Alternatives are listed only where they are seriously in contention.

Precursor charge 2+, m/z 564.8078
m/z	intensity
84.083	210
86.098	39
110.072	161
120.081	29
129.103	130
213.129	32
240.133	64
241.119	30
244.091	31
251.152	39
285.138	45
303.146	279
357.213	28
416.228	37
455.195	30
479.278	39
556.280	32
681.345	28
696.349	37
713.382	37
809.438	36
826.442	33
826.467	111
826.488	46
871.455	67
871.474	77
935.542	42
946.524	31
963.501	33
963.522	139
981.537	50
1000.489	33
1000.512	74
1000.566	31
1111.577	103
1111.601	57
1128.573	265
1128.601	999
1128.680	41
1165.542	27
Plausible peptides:
1. KEVENLLHF, confident, 99%
Share of listed intensity explained: 68%
Cleavages seen: 6 of 8
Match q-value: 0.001
Source protein: Helicase ARIP4 (RAD54L2, Q9Y4B4)
Protein positions: 901-909
Taxon: Homo sapiens
Observed mass: 1127.601 Da
Stretches of unproven order: E4-L6
Fragment matches: 303.146 y2, 416.228 y3, 871.474 y7, 1000.512 y8, 357.213 b3, 713.382 b6, 826.467 b7, 963.522 b8, 285.138 y2-H2O, 240.133 b2-H2O, 241.119 b2-NH3, 696.349 b6-NH3, 809.438 b7-NH3, 935.542 a8, 1128.601 precursor, 84.083 imm. K-NH3, 86.098 imm. L/I, 110.072 imm. H, 120.081 imm. F

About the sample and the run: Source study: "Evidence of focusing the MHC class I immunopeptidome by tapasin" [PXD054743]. organism=Homo sapiens. Sample details: strain: LCL 721.220; material: B-lymphoblast cell line; genotype: HLA-B*44:05 W147A mutant with tapasin; extract: MHC class I immunoaffinity purified peptides, acid eluted; fraction: 4. Measurement was carried out with no protease digestion. These spectra were measured on TripleTOF 5600.